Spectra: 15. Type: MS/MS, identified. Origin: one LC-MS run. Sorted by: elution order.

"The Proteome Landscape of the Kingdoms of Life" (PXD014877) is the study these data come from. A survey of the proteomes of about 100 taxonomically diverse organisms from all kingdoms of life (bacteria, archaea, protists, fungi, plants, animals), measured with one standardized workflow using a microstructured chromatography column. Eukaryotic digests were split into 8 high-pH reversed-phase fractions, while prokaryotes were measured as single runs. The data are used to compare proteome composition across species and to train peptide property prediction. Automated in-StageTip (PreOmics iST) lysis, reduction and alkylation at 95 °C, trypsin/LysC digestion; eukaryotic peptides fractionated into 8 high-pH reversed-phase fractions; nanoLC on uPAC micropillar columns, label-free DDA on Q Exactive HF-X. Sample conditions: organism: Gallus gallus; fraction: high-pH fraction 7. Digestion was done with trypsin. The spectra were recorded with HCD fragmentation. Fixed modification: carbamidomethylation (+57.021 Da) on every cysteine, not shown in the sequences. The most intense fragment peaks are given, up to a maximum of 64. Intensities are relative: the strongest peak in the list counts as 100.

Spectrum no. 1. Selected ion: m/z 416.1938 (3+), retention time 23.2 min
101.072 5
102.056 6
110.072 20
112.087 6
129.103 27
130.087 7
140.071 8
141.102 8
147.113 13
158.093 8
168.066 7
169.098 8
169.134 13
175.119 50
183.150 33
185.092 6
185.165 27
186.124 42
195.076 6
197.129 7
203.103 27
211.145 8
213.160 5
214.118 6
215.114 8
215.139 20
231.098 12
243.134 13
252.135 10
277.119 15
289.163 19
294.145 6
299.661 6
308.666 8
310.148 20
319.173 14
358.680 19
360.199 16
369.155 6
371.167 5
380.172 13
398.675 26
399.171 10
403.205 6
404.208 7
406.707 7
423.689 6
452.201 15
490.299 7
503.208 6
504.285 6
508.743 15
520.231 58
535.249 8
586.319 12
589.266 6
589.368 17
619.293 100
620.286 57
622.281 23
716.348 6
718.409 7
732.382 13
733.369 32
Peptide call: TELGSHSTDSGR
Chance of being right: 99%
Peak identities: imm E 102.056 | imm H 110.072 | imm R-NH3 112.087 | y1-NH3 158.093 | y1 175.119 | a2 203.103 | y2-NH3 215.114 | b2 231.098 | y3 319.173 | int GSHS 369.155 | y7-H2O 2+ 371.167 | y7 2+ 380.172 | y8 2+ 423.689 | y9 2+ 452.201 | y10 2+ 508.743 | y5 535.249 | y6 622.281

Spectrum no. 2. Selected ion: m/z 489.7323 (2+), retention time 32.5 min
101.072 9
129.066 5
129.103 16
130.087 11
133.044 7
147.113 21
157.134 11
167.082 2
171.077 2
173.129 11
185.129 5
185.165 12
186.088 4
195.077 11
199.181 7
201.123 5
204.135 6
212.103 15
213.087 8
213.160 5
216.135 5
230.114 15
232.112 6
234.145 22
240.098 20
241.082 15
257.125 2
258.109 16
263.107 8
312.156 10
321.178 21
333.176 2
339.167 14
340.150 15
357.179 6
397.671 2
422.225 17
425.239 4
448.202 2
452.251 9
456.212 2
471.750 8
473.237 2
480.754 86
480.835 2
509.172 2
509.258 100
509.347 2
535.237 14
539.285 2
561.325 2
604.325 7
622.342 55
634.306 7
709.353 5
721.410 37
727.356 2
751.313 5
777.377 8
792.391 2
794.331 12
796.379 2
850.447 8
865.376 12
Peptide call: LACVSDEGK
Chance of being right: 90%
Peak identities: y1-H2O 129.103 | y1-NH3 130.087 | imm C(cam) 133.044 | y1 147.113 | a2 157.134 | b2 185.129 | y2 204.135 | y3 333.176 | y7 2+ 397.671 | y4 448.202 | y5 535.237 | y6 634.306 | y7 794.331 | y8 865.376
Probably mixed in: QEVISTSSK, charge 2, m/z 489.76; its peaks: y2 234.145 | b2 258.109 | y3 321.178 | b3 357.179 | y4 422.225 | y5 509.258 | y6 622.342 | y7 721.410 | y8 850.447

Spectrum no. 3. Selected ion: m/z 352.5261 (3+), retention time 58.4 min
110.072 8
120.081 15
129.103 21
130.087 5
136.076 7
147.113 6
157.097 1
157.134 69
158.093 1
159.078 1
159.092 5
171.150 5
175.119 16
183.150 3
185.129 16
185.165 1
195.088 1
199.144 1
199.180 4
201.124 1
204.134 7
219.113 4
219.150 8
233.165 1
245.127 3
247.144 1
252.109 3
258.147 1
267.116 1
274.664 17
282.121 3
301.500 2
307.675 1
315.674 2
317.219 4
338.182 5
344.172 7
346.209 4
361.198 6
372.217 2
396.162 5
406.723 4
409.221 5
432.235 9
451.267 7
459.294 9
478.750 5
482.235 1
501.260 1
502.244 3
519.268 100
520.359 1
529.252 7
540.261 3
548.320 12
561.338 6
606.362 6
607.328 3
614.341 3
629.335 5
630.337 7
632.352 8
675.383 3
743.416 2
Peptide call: VSGHNPFLGK
Chance of being right: 90%
Peak identities: imm H 110.072 | imm F 120.081 | y1-H2O 129.103 | y1-NH3 130.087 | y1 147.113 | y2 204.134 | y3 317.219 | y7 2+ 406.723 | y9 2+ 478.750 | y5 561.338 | y6 675.383

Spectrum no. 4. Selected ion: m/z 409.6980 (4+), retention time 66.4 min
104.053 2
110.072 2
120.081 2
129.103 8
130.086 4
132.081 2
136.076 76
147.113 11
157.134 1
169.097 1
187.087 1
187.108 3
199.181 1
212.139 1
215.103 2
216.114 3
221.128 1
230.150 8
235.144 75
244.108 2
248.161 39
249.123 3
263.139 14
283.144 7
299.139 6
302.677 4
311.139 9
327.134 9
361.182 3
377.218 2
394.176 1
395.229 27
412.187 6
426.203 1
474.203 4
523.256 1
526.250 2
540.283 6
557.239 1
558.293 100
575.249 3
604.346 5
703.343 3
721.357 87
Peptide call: GWMPIHEAAAHNSSK
Chance of being right: 90%
Peak identities: imm M 104.053 | imm H 110.072 | y1-H2O 129.103 | y1-NH3 130.086 | y1 147.113 | a2 216.114 | b2 244.108 | b7 2+ 426.203 | y10 2+ 526.250

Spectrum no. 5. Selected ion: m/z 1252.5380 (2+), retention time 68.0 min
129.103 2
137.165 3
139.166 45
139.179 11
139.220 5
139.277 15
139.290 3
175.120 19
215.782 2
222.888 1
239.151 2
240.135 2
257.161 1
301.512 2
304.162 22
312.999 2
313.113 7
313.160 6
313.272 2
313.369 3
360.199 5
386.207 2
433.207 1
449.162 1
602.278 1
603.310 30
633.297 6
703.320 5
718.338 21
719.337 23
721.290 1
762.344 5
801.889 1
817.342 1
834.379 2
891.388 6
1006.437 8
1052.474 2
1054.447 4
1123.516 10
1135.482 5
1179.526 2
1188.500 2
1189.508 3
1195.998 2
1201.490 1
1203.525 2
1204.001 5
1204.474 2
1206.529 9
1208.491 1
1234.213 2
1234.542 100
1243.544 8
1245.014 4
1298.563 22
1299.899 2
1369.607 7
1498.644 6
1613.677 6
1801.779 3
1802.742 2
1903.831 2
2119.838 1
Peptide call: KQESETSTDEAPFYEEGSEGQR
Chance of being right: 99%
Peak identities: y1 175.120 | b2-H2O 239.151 | b2-NH3 240.135 | b2 257.161 | y3 360.199 | b3 386.207 | b5 602.278 | y6 633.297 | b6 703.320 | y7 762.344 | b8 891.388 | b9 1006.437 | y9 1054.447 | b10 1135.482 | y21 2+ 1188.500 | b11-NH3 1189.508 | y10 1201.490 | b11 1206.529 | p-H2O 2+ 1243.544 | y11 1298.563 | y12 1369.607 | y13 1498.644 | b14 1613.677 | y16 1801.779

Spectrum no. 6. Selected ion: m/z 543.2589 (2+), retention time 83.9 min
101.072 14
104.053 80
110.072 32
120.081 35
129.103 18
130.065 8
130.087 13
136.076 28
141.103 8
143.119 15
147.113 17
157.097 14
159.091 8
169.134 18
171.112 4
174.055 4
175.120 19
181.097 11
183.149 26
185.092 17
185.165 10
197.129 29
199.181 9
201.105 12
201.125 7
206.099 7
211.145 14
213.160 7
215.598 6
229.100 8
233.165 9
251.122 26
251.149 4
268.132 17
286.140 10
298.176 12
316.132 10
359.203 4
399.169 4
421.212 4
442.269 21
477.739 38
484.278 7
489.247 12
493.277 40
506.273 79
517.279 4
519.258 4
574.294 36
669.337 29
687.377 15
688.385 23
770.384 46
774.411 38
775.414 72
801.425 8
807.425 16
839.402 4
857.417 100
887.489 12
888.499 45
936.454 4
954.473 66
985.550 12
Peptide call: MPSTYPSFR
Chance of being right: 99%
Peak identities: imm M 104.053 | imm F 120.081 | imm Y 136.076 | int PS-CO 157.097 | y1 175.120 | int PS 185.092 | a2 201.105 | b2 229.100 | int PST 286.140 | b3 316.132 | b4-H2O 399.169 | y8 2+ 477.739 | y4-NH3 489.247 | y4 506.273 | y5 669.337 | y6 770.384 | y7-H2O 839.402 | y7 857.417 | y8-H2O 936.454 | y8 954.473

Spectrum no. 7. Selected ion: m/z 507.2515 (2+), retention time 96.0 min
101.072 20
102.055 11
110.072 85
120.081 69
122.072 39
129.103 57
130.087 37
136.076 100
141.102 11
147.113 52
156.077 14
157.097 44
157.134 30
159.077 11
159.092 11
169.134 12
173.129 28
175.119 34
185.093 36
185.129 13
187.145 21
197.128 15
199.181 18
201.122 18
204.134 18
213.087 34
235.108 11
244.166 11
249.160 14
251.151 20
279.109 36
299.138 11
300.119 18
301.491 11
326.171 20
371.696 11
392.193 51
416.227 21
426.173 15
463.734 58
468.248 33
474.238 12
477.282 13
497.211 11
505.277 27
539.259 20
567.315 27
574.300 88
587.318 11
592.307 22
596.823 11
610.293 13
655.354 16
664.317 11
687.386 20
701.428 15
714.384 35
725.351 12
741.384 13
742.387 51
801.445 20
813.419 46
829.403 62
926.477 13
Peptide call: SPDFVSSFK
Chance of being right: 99%
Peak identities: imm F 120.081 | y1-H2O 129.103 | y1-NH3 130.087 | y1 147.113 | a2 157.097 | b2 185.093 | b3 300.119 | y8 2+ 463.734 | y4 468.248 | y5 567.315 | y6 714.384 | y7 829.403

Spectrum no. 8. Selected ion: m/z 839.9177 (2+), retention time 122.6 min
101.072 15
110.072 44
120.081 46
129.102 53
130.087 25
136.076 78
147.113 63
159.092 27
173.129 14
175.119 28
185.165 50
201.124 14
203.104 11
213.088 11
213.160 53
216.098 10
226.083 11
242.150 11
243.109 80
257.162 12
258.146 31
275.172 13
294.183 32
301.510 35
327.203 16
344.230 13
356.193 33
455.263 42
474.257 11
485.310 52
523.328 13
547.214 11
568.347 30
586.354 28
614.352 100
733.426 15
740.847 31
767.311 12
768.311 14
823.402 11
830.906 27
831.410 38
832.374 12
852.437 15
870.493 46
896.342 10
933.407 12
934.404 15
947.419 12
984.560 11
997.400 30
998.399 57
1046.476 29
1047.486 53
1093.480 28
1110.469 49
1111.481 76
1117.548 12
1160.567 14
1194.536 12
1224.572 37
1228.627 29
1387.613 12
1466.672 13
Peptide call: ETGYNMIHFTPLQK
Chance of being right: 99%
Peak identities: imm Q 101.072 | imm H 110.072 | imm F 120.081 | y1-H2O 129.102 | y1-NH3 130.087 | imm Y 136.076 | y1 147.113 | a2 203.104 | b2-H2O 213.088 | y2-H2O 257.162 | y2-NH3 258.146 | y2 275.172 | y4 485.310 | b5-H2O 547.214 | y5-H2O 568.347 | y5 586.354 | y6 733.426 | p-H2O 2+ 830.906 | p-NH3 2+ 831.410 | y7 870.493 | b9 1093.480 | b10 1194.536

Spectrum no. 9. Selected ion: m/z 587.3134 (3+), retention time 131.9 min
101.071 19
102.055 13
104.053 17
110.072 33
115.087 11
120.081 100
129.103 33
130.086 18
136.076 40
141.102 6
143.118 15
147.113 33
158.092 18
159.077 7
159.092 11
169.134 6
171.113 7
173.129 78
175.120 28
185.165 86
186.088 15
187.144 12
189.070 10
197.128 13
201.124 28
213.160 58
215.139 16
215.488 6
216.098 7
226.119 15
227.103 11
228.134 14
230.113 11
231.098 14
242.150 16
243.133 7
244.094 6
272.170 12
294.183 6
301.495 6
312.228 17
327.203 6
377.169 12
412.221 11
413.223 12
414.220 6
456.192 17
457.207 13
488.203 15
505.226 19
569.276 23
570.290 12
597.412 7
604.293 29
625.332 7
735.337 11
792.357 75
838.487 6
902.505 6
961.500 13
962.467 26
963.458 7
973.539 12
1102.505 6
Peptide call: VLVINTGGTIGMVQDDK
Chance of being right: 98%
Peak identities: imm Q 101.071 | imm M 104.053 | y1-H2O 129.103 | y1-NH3 130.086 | y1 147.113 | a2 185.165 | b2 213.160 | int TGG 216.098 | b3 312.228 | int VIN 327.203 | y3 377.169 | y4-NH3 488.203 | y4 505.226 | y5 604.293 | y6 735.337 | y7 792.357

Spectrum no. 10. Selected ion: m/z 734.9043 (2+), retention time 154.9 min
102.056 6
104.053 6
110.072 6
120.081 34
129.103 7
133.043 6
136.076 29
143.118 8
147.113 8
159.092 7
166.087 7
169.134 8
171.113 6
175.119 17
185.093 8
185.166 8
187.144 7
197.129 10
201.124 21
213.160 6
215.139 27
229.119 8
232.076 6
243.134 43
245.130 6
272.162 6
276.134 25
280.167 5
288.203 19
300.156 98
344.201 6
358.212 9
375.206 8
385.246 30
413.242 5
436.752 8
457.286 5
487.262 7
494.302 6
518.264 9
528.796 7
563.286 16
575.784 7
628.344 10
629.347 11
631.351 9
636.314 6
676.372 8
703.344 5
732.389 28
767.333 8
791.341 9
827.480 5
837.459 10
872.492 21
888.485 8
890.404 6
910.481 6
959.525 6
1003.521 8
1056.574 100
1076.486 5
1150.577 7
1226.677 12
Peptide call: IEGLPSPVITWEK
Chance of being right: 99%
Peak identities: imm E 102.056 | y1-H2O 129.103 | int GL-CO 143.118 | y1 147.113 | imm W 159.092 | int PV-CO 169.134 | int GL 171.113 | int PS 185.093 | int VI-CO 185.166 | int PV 197.129 | int VI 213.160 | a2 215.139 | b2 243.134 | a3 272.162 | b3 300.156 | a4 385.246 | b4 413.242 | y7 2+ 436.752 | int PSPVI 494.302 | y9 2+ 528.796 | y4 563.286 | y5 676.372 | y7 872.492 | y8 959.525 | y9 1056.574 | y11 1226.677

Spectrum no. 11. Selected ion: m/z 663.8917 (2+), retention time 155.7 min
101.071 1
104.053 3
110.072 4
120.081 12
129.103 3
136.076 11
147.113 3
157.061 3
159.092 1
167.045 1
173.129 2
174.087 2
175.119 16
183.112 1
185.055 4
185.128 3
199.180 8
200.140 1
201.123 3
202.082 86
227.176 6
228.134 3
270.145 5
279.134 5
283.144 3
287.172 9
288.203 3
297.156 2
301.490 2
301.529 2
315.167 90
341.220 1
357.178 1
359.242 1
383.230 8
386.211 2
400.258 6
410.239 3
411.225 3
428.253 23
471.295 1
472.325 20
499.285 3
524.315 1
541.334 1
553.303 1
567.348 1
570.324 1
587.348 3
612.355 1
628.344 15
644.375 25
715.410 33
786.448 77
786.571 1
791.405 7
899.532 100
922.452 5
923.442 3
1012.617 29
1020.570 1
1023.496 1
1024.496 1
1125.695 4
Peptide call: SNLIIAAGDLAIR
Chance of being right: 99%
Peak identities: a2 174.087 | y1 175.119 | b2-NH3 185.055 | int IA 185.128 | int LI-CO 199.180 | int NL-CO 200.140 | b2 202.082 | int LI 227.176 | int NL 228.134 | a3 287.172 | y2 288.203 | b3-H2O 297.156 | b3 315.167 | int NLI 341.220 | int AGDL 357.178 | y3 359.242 | a4 400.258 | b4-H2O 410.239 | b4-NH3 411.225 | b4 428.253 | y4 472.325 | b5 541.334 | y5-NH3 570.324 | y5 587.348 | y6 644.375 | y7 715.410 | y8 786.448 | y9 899.532 | y10 1012.617 | y11 1125.695

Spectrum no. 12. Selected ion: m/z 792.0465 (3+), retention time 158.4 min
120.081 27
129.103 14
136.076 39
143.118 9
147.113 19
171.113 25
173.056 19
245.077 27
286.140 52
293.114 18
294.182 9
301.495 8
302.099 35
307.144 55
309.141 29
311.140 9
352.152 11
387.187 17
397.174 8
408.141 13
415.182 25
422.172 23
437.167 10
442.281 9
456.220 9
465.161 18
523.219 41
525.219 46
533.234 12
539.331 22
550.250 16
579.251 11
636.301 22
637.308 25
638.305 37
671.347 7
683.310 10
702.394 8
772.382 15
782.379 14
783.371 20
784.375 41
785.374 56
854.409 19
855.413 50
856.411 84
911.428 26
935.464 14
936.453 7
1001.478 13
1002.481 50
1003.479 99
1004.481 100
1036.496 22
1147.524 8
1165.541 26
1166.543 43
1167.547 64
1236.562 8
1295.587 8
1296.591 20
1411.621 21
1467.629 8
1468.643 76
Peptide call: VM(+15.99)HELGVELNAETYTDYVFK
Chance of being right: 90%
Peak identities: imm F 120.081 | y1-H2O 129.103 | imm Y 136.076 | y1 147.113 | y2 294.182 | b8 2+ 456.220 | y5 671.347 | b6 683.310 | y6 772.382 | b7 782.379 | b8 911.428 | y7 935.464 | y8 1036.496 | y9-H2O 1147.524 | y9 1165.541 | y10 1236.562

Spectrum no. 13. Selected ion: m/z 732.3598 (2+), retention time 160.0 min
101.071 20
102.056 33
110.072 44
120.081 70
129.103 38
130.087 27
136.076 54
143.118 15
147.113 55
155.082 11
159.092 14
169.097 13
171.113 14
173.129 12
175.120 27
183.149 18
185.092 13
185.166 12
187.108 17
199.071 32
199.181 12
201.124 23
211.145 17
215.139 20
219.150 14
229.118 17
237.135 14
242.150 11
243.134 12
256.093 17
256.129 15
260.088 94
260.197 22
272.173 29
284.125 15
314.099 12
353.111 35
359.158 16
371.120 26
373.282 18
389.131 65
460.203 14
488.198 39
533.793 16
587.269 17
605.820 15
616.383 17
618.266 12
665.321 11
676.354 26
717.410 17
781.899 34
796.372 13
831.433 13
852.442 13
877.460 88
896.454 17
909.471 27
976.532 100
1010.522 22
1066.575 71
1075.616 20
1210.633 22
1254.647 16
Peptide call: (+42.01)-SSGDVVCTGWLIK
Chance of being right: 90%
Peak identities: a1 102.056 | y1-H2O 129.103 | y1-NH3 130.087 | y1 147.113 | imm W 159.092 | b2-H2O 199.071 | b3-H2O 256.093 | int SGD 260.088 | y2 260.197 | int SGDV 359.158 | b4-H2O 371.120 | y3 373.282 | b4 389.131 | a5 460.203 | b5 488.198 | b6 587.269 | y5 616.383 | y7 877.460 | y8 976.532

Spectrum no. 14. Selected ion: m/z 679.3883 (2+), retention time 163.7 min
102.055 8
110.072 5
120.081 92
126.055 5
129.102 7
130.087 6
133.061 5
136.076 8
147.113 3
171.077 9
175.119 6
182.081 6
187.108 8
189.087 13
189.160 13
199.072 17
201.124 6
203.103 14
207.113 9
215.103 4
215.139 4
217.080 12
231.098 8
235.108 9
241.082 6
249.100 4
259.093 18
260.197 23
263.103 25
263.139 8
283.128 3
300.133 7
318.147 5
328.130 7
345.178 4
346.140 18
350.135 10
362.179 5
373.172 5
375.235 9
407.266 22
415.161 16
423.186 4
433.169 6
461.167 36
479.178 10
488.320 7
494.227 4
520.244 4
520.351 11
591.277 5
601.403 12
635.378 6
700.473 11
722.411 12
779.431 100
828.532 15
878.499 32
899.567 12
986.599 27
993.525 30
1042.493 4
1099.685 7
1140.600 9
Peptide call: EEISAQVLLSLR
Chance of being right: 99%
Peak identities: a1 102.055 | y1 175.119 | a2 231.098 | b2-H2O 241.082 | b2 259.093 | y3 375.235 | y4 488.320 | y5 601.403 | y6 700.473 | y7 828.532 | y8 899.567 | y9 986.599 | y10 1099.685

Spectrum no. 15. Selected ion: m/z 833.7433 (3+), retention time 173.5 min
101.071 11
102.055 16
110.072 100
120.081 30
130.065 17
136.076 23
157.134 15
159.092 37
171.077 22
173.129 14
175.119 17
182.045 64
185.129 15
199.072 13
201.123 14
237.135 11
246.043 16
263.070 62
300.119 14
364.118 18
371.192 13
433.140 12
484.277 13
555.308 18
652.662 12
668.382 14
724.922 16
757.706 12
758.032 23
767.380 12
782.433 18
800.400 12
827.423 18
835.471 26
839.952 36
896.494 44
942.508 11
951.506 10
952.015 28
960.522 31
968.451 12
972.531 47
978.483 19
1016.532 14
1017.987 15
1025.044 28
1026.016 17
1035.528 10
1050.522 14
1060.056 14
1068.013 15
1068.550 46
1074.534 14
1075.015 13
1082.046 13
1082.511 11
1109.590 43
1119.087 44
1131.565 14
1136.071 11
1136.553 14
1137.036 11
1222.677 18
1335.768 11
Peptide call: DM(+15.99)TSEQLDDILLHHTEIVFAR
Chance of being right: 99%
Peak identities: imm Q 101.071 | imm E 102.055 | imm H 110.072 | imm F 120.081 | y1 175.119 | b2-CH4SO 199.072 | b2 263.070 | b3-CH4SO 300.119 | b3 364.118 | int EQL 371.192 | b4-H2O 433.140 | y11 2+ 668.382 | y12 2+ 724.922 | y13 2+ 782.433 | y7 835.471 | y14 2+ 839.952 | y15 2+ 896.494 | y16-NH3 2+ 952.015 | y16 2+ 960.522 | y8 972.531 | y17-NH3 2+ 1016.532 | y17 2+ 1025.044 | y18-NH3 2+ 1060.056 | y9 1109.590 | y19 2+ 1119.087 | y10 1222.677 | y11 1335.768